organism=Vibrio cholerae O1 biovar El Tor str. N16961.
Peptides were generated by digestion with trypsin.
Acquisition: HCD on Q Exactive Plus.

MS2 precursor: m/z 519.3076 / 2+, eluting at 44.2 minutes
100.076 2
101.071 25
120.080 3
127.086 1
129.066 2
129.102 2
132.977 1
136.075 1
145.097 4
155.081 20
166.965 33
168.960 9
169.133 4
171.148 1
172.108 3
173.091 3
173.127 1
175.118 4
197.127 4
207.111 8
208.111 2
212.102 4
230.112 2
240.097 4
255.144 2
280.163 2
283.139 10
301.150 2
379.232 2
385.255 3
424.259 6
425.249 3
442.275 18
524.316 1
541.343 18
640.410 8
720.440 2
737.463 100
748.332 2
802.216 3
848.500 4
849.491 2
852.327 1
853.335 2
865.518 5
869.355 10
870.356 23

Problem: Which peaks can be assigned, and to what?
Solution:
- y1 +R, 175.118
- y3 +PL, 385.255
- y4 +G, 442.275
- y5 +V, 541.343
- y6 +V, 640.410
- y7 +P, 737.463
- y8 +Q, 865.518
- b2 +AT, 173.091
- b3 +Q, 301.150
- y4-NH3, 425.249
- y5-NH3, 524.316
- y7-NH3, 720.440
- y8-NH3, 848.500
- b2-H2O, 155.081
- b3-H2O, 283.139
- a2, 145.097
- internal PV-CO, 169.133
- internal PV, 197.127
- internal TQ-H2O, 212.102
- internal TQ, 230.112
- imm Q, 101.071

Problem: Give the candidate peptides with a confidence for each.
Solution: ATQPVVGPLR
Probability: 0.99

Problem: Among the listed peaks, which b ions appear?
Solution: b2 and b3.